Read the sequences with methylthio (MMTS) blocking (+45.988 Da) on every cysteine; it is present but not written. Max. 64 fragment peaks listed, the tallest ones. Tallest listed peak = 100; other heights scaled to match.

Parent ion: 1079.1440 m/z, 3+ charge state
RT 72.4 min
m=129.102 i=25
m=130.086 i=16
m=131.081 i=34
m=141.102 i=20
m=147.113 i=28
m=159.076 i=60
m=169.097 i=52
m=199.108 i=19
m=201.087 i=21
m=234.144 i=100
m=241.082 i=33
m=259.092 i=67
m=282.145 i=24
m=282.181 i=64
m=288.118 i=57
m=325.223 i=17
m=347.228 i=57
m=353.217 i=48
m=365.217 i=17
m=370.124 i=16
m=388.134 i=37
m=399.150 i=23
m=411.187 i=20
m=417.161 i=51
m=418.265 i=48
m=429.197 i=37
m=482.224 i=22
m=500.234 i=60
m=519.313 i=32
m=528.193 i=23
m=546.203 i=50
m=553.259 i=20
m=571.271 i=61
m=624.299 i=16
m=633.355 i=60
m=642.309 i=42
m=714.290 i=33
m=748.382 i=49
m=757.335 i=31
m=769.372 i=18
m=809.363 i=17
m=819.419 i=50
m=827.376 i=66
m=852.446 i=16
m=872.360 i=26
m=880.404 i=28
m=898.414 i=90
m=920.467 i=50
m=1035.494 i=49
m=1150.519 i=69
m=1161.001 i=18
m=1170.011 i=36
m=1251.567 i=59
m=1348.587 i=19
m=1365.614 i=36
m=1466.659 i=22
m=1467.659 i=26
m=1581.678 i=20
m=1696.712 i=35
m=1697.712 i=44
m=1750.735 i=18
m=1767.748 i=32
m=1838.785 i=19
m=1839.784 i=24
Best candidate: SAEEEPALAPTTEAAADDTNTDDTADNTALSK (0.99)
PTMs: none
Calculated monoisotopic mass: 3234.4172 Da
Precursor mass error: -2.2 ppm
Matched intensity: 87%
Bonds covered: 25 of 31
Protein: Uncharacterized protein (AXG93_2381s1380, A0A176VQ56)
Protein positions: 3294-3325
Order taken from the database: S1-A2, P6-A7, P10-A14
Annotated peaks:
ion	m/z
y1+	147.113
y2+	234.144
y3+	347.228
y4+	418.265
y5+	519.313
y6+	633.355
y7+	748.382
y8+	819.419
y9+	920.467
y10+	1035.494
y11+	1150.519
y12+	1251.567
y13+	1365.614
y14+	1466.659
y15+	1581.678
y16+	1696.712
y17+	1767.748
y18+	1838.785
b2+	159.076
b3+	288.118
b4+	417.161
b5+	546.203
b7+	714.290
b8+	827.376
b9+	898.414
y1-H2O+	129.102
y1-NH3+	130.086
y13-NH3+	1348.587
y17-NH3+	1750.735
y23-NH3++	1161.001
b4-H2O+	399.150
b5-H2O+	528.193
b8-H2O+	809.363
b9-H2O+	880.404
a2+	131.081
int(PA-CO)	141.102
int(PA)	169.097
int(PT)	199.108
int(AE)	201.087
int(EE-H2O)	241.082
int(EE)	259.092
int(PAL)	282.181
int(PALA)	353.217
int(EEE-H2O)	370.124
int(EEE)	388.134
int(PTTE)	429.197
int(PTTEA)	500.234
int(PTTEAA)	571.271
y14+ isotope	1467.659
y16+ isotope	1697.712
y18+ isotope	1839.784

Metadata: Sample species: Marchantia polymorpha. Enzyme used for proteolysis: trypsin. The measurements used Orbitrap Exploris 480 as the mass spectrometer and HCD for fragmentation.